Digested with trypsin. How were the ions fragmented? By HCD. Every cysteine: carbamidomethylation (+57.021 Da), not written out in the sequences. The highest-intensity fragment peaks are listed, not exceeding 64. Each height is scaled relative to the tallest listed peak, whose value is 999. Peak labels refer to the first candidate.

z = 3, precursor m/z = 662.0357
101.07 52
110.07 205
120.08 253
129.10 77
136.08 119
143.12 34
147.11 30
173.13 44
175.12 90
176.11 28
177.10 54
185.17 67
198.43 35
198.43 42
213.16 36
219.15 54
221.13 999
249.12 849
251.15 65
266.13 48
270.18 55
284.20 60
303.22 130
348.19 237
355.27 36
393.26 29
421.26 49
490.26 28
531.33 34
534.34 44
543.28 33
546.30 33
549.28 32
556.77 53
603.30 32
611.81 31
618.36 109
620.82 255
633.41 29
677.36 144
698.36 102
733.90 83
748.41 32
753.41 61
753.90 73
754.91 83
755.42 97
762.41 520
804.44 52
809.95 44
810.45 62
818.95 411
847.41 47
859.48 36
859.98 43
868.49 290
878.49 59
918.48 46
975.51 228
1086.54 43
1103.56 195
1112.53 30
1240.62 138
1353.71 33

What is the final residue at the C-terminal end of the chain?
K, lysine.

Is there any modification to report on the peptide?
Modifications to report: none.

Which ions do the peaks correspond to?
- 147.11: y1 +K
- 303.22: y2 +R
- 531.33: y4 +LD
- 618.36: y5 +S
- 755.42: y6 +H
- 918.48: y7 +Y
- 975.51: y8 +G
- 1103.56: y9 +Q
- 1240.62: y10 +H
- 620.82: y10++
- 1353.71: y11 +L
- 677.36: y11++
- 733.90: y12++ +L
- 762.41: y13++ +G
- 818.95: y14++ +L
- 546.30: y14+++
- 868.49: y15++ +V
- 249.12: b2 +TF
- 348.19: b3 +V
- 129.10: y1-H2O
- 1086.54: y9-NH3
- 543.28: y9-H2O++
- 611.81: y10-H2O++
- 753.41: y13-H2O++
- 753.90: y13-NH3++
- 809.95: y14-H2O++
- 810.45: y14-NH3++
- 859.48: y15-H2O++
- 859.98: y15-NH3++
- 221.13: a2
- 185.17: internal VL-CO
- 213.16: internal VL
- 251.15: internal LH
- 266.13: internal HQ
- 270.18: internal VLG
- 284.20: internal LGL
- 421.26: internal GLLH
- 101.07: imm(Q)
- 110.07: imm(H)
- 120.08: imm(F)
- 136.08: imm(Y)

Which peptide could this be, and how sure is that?
#1 TFVLGLLHQGYHSLDRK 0.99